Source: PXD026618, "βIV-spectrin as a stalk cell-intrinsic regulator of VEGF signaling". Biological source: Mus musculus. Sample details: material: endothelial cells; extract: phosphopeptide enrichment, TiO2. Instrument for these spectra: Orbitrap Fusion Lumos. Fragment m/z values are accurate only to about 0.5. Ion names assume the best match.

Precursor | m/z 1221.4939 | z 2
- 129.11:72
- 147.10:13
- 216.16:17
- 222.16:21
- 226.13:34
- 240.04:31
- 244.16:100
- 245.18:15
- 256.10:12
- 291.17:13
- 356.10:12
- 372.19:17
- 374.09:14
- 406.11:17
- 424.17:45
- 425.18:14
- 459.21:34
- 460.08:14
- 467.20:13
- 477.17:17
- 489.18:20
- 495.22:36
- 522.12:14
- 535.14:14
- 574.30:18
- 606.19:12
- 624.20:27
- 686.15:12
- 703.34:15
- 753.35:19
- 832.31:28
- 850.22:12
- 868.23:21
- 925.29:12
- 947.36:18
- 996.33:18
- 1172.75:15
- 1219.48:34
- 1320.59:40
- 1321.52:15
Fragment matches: y1-H2O 129.11, y1 147.10, b2-H2O 222.16, y2-H2O 226.13, b2 240.04, y2 244.16, y3 372.19, b4-H3PO4 424.17, b4-H3PO4 iso1 425.18, y4 459.21, y4 iso1 460.08, b5-H3PO4 495.22, b4 522.12, y5 574.30, b6-H3PO4 624.20, y6 703.34, b7-H3PO4 753.35, y7 832.31, b8-H3PO4 868.23, b9-H3PO4 925.29, y8 947.36, precursor-H3PO4(2+) 1172.75, y11 1219.48, y12 1320.59, y12 iso1 1321.52
Top hit: (-nh3)-QKS(ph)DAEEDGVTGSQDEEDSKPK
Estimated confidence: confident
Modifications: ammonia loss on the N-terminus and phosphorylation on S3
Precursor mass error: -0.9 ppm
Intensity explained: 76%
Bond coverage: 12 of 21
Organism: Mus musculus